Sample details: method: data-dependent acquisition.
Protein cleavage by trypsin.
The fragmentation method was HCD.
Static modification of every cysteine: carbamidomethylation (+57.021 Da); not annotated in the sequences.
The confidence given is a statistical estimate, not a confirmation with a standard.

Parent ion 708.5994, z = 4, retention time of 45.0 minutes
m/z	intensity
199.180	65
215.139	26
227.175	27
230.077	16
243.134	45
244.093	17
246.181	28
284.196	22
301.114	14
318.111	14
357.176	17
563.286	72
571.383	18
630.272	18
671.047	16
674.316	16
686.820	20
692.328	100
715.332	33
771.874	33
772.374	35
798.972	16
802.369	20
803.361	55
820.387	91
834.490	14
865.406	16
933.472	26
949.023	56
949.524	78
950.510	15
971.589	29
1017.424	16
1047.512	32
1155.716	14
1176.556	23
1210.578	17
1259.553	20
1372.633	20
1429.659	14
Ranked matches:
1) AVIESENSAERDQLLENLQEGMEVK (probable)
Molecular formula: C117H195N33O46S; Monoisotopic mass: 2830.3655 Da; Intensity explained: 66%; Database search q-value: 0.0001; Observed mass: 2830.368 Da; Stretches of unproven order: A1-I3, E4-Q13, G21-E23, V24-K25
Fragment matches: y6 (692.328); y7 (820.387); y5 (563.286); internal-LL-CO (199.180); y7-NH3 (803.361); internal-IE (243.134); b14 2+ 13C (772.374); b13 2+ (715.332); b14 2+ (771.874); y9 (1047.512); y2 (246.181); internal-LL (227.175); internal-IE-CO (215.139); y8 (933.472); y10 (1176.556); b3 (284.196); y7-H2O (802.369); internal-EN (244.093); internal-DQL (357.176); y6-H2O (674.316); internal-EGM (318.111); b13 (1429.659)